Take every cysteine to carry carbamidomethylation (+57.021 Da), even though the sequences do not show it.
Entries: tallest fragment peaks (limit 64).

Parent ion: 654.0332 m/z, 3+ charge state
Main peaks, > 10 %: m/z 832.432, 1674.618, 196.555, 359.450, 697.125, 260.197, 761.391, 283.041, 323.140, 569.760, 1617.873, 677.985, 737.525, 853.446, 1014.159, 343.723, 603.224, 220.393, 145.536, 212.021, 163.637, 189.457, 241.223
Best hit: RYQEALALGSQLLQELK (prob. 60%)
Observed mass: 1959.078 Da
Ions assigned: 260.197 = y2; 761.391 = b6; 832.432 = b7

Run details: Organism: Sparus aurata. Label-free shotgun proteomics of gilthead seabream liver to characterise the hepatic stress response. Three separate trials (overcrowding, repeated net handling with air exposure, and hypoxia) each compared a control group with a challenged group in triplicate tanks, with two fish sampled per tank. The sample: material: liver; trial: net handling; time: 45 days. The peptides come from proteins digested with trypsin. Mass spectrometer: Q Exactive.